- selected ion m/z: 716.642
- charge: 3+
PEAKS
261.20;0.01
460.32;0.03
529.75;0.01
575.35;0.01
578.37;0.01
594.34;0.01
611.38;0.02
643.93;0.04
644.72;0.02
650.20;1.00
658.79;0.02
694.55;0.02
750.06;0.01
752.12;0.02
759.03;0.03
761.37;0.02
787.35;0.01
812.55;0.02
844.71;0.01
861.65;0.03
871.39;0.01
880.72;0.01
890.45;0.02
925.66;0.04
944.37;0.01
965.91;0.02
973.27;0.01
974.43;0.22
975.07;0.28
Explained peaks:
460.32,y5
650.20,y18+++
759.03,b13++
861.65,y16++
925.66,y18-H3PO4++
974.43,y18++
Top candidate: SIPEGVLS(ph)HEEEEGDAQGGK (98%)
Share of listed intensity explained: 68%
Cleavages seen: 4 of 19
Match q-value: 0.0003
Order not shown by the fragments: S1-I2, P3-E4, G5-E13, G14-D15, A16-K20

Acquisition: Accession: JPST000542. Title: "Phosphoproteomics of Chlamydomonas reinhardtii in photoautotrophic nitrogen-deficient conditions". Proteins were cut into peptides with trypsin. MS instrument: LTQ Orbitrap. Expect fragment mass errors of up to 0.5 m/z.